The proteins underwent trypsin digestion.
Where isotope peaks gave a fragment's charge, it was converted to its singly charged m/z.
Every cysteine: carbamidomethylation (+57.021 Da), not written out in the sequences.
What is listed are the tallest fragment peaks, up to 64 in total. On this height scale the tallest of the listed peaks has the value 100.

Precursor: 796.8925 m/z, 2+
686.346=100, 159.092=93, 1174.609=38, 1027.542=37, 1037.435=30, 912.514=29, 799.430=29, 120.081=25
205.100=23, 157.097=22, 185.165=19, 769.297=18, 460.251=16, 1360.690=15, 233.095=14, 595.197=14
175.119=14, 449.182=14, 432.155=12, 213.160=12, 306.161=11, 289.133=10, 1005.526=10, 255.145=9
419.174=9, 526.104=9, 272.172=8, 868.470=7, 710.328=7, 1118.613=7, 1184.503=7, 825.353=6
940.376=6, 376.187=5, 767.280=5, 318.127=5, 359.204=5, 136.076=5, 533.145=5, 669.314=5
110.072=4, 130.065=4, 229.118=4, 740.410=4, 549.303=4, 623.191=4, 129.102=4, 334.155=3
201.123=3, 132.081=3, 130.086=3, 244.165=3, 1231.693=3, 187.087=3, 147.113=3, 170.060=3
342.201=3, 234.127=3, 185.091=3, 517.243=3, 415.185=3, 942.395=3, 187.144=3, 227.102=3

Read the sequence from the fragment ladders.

Precursor at m/z 796.8925 and 2+, hence neutral mass 1591.770 Da.

y ladder as read from the C-terminus, with water plus a proton (19.018) as the base:
y1 175.119: +156.101 = R
y2 272.172: +97.053 = P
y3 359.204: +87.032 = S
y4 460.251: +101.047 = T
y6 686.346: +226.095 = maybe E + P; order not shown
y7 799.430: +113.084 = L/I
y8 912.514: +113.084 = L/I
y9 1027.542: +115.028 = D
y10 1174.609: +147.067 = F
y11 1360.690: +186.081 = W
Interval from the last y ion to the full peptide (MH+): 232.09 = maybe M + T; order not shown

The b-ion series, read from the N-terminus, with a start of 1.007 (one proton):
b2 233.095: +232.088 = maybe M + T; order not shown
b3 419.174: +186.079 = W

These steps get as far as [232.088 Da]WFDLL[226.095 Da]TSPR, leaving the gaps open. L = Leu or Ile.

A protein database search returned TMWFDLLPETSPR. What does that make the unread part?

232.088: TM, 232.088 by calculation
226.095: PE, 226.095 by calculation
Total: 1591.770 Da calculated, 1591.770 Da from the precursor.

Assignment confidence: 99%
Marked peaks: imm. F = 120.081, internal SP-CO = 157.097, imm. W = 159.092, y1 = 175.119, internal SP = 185.091, internal DL-CO = 201.123, a2 = 205.100, internal PE = 227.102, internal DL = 229.118, b2 = 233.095, y2-NH3 = 255.145, y2 = 272.172, internal WF-CO = 306.161, internal MW = 318.127, internal WF = 334.155, internal DLL = 342.201, y3 = 359.204, internal FDL = 376.187, internal PETS = 415.185, b3 = 419.174, internal WFD = 449.182, y4 = 460.251, y6-NH3 = 669.314, y6 = 686.346, y7 = 799.430, y8 = 912.514, y9 = 1027.542, y10 = 1174.609, y11 = 1360.690